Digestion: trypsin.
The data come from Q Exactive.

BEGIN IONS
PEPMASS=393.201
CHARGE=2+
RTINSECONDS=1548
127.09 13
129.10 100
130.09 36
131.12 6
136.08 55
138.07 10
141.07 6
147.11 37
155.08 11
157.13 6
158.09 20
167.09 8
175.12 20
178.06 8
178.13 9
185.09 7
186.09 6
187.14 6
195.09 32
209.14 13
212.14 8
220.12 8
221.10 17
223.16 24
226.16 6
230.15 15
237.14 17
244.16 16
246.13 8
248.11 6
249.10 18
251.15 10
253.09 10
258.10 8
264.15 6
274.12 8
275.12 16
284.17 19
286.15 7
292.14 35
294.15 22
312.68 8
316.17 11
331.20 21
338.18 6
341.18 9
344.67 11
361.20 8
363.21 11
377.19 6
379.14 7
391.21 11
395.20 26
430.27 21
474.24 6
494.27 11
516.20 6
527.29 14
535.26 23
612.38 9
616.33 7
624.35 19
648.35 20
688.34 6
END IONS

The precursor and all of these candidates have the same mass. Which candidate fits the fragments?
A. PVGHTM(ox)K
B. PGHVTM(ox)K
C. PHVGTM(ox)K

Selected: B, PGHVTM(ox)K.

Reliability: 0.99
Peaks accounted for: 129.10 -> y1-H2O | 147.11 -> y1 | 130.09 -> y1-NH3 | 292.14 -> b3 | 395.20 -> y3 | 294.15 -> y2 | 430.27 -> y4-CH4SO | 331.20 -> y3-CH4SO | 624.35 -> y6-CH4SO | 284.17 -> y5-CH4SO 2+ | 230.15 -> y2-CH4SO | 127.09 -> a2 | 155.08 -> b2 | 316.17 -> y5 2+ | 363.21 -> a4 | 494.27 -> y4 | 344.67 -> y6 2+ | 391.21 -> b4 | 361.20 -> prec-CH4SO 2+ | 312.68 -> y6-CH4SO 2+ | 264.15 -> a3 | 688.34 -> y6 | 338.18 -> internal-HVT | 377.19 -> y3-H2O | 474.24 -> b5-H2O